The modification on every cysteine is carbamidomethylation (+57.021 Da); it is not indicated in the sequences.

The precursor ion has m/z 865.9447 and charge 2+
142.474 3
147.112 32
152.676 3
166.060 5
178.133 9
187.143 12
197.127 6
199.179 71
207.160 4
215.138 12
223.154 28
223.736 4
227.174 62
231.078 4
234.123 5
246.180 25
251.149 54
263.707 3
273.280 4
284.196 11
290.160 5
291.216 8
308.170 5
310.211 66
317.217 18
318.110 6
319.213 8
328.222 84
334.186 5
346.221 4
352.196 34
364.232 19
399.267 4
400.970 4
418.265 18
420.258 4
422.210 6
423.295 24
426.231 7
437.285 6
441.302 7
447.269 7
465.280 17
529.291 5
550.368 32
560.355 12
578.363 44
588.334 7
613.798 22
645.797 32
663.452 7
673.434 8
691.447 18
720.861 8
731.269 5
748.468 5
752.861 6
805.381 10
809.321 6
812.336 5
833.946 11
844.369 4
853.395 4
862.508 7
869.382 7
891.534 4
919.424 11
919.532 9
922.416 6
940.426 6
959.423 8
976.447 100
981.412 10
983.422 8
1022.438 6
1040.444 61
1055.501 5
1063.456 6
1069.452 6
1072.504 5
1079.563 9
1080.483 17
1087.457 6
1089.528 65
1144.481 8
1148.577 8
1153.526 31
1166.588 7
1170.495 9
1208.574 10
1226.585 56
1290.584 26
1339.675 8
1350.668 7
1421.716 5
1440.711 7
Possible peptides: {"IITIHLGNGCSM[Oxidation]TAVK": "firm"}
Mods: oxidation on M12; Formula: C73H127N21O23S2; Mass error: -6.2 ppm; Matched intensity: 84%; Bonds covered: 14 of 15; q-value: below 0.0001; Species: Flavobacterium johnsoniae; Order not shown by the fragments: none
Peak annotations: 147.112 -> y1, 246.180 -> y2, 317.217 -> y3, 418.265 -> y4, 869.382 -> y8, 983.422 -> y9, 1040.444 -> y10, 1153.526 -> y11, 1290.584 -> y12, 645.797 -> y12(2+), 752.861 -> y14(2+), 227.174 -> b2, 328.222 -> b3, 441.302 -> b4, 578.363 -> b5, 691.447 -> b6, 748.468 -> b7, 862.508 -> b8, 919.532 -> b9, 1079.563 -> b10, 1166.588 -> b11, 588.334 -> y6-CH4SO, 805.381 -> y8-CH4SO, 919.424 -> y9-CH4SO, 976.447 -> y10-CH4SO, 1022.438 -> y10-H2O, 1089.528 -> y11-CH4SO, 1226.585 -> y12-CH4SO, 613.798 -> y12-CH4SO(2+), 1339.675 -> y13-CH4SO, 1440.711 -> y14-CH4SO, 720.861 -> y14-CH4SO(2+), 310.211 -> b3-H2O, 423.295 -> b4-H2O, 560.355 -> b5-H2O, 673.434 -> b6-H2O, 1148.577 -> b11-H2O, 1350.668 -> b13-CH4SO, 1421.716 -> b14-CH4SO, 199.179 -> a2, 550.368 -> a5, 663.452 -> a6, 891.534 -> a9, 833.946 -> parent-CH4SO(2+), 187.143 -> int. IT-CO, 197.127 -> int. IT-H2O, 215.138 -> int. IT, 223.154 -> int. IH-CO, 251.149 -> int. IH, 308.170 -> int. HLG, 334.186 -> int. TIH-H2O, 352.196 -> int. TIH, 364.232 -> int. IHL, 422.210 -> int. HLGN, 465.280 -> int. ITIH

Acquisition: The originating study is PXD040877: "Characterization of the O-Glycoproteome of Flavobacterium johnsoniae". Sample species: Flavobacterium johnsoniae UW101. Recorded for this sample: strain: UW101; material: soluble fraction; extract: SDS-PAGE gel bands, trypsin digest. The digest was prepared with trypsin. Acquired on Orbitrap Fusion Lumos.